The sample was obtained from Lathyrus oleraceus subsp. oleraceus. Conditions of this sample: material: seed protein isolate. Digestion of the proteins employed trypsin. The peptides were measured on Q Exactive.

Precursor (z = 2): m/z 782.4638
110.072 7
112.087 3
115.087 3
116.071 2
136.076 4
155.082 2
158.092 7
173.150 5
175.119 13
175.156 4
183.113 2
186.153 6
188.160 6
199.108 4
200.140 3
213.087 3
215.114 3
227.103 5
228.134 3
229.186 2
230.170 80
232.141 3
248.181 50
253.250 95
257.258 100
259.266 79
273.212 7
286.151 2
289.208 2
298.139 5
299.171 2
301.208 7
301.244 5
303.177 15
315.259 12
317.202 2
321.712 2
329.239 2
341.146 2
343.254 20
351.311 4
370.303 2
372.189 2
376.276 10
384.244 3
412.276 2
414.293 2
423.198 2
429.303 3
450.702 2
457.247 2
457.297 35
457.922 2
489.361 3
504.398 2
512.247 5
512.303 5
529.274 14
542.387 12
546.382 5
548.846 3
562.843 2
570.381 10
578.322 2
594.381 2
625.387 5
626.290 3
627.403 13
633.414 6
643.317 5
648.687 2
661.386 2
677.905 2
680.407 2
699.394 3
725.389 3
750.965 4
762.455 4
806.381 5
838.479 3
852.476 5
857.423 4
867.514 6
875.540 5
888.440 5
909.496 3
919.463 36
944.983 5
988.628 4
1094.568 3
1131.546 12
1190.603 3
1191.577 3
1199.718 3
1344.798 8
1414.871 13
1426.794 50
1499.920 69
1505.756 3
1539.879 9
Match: [+229.1629]-AM[+15.9949]QLLESGLK[+229.1629]
Estimated confidence: very likely, 90%
PTMs: a TMT 6/10/11-plex tag on the N-terminus, oxidation on M2 and a TMT 6/10/11-plex tag on K10 | Theoretical neutral mass: 1562.9108 Da | Intensity explained: 15% | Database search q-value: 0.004 | Measured neutral mass: 1562.913 Da | Residues whose order the peaks leave open: M2-Q3
Annotation: {"230.170": "whole tag", "376.276": "y1", "301.208": "b1", "273.212": "a1", "867.514": "b6-64", "633.414": "y4", "875.540": "y6", "546.382": "y3", "625.387": "b4-64", "512.303": "b3-64", "762.455": "y5", "988.628": "y7", "384.244": "b2-64", "1199.718": "y9-64", "489.361": "y2"}